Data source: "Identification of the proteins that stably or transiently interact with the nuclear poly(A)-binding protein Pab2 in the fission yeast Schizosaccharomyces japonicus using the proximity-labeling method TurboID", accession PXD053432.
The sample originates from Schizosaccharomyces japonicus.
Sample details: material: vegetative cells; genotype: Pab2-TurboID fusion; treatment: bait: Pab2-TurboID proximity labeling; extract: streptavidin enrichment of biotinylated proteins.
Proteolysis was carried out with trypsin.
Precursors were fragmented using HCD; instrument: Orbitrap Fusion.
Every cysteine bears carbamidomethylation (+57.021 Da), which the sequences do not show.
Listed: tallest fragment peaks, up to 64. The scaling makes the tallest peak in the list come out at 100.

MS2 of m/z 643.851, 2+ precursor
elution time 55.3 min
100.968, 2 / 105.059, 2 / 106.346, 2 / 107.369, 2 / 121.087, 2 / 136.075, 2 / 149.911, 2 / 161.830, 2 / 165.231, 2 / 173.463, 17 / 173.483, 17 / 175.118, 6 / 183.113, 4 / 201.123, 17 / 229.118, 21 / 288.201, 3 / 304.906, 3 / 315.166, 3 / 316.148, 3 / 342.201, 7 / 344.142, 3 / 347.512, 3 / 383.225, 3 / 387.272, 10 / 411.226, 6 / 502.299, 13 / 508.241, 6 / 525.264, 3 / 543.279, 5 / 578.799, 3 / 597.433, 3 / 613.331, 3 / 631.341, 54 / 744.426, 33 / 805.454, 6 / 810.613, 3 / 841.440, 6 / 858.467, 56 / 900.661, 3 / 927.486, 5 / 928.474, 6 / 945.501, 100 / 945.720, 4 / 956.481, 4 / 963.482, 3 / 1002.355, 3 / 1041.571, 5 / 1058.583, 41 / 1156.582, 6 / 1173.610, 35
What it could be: {"IDLSNLEDVIR": "99%"}
Modified residues: none; Formula: C55H95N15O20; Monoisotopic mass: 1285.6878 Da; Bonds covered: 10 of 10; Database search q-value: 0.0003; Source protein: 2-isopropylmalate synthase (leu3, B6K1B6); Residues: 315-325; Organism: Schizosaccharomyces japonicus; Residues the ladder does not order: none
Peak annotations:
175.118 y1
288.201 y2
387.272 y3
502.299 y4
631.341 y5
744.426 y6
858.467 y7
945.501 y8
1058.583 y9
1173.610 y10
229.118 b2
342.201 b3
543.279 b5
613.331 y5-18
841.440 y7-17
927.486 y8-18
928.474 y8-17
1156.582 y10-17
578.799 y10-17^2
411.226 b4-18
525.264 b5-18
201.123 a2
315.166 int LSN
316.148 int DLS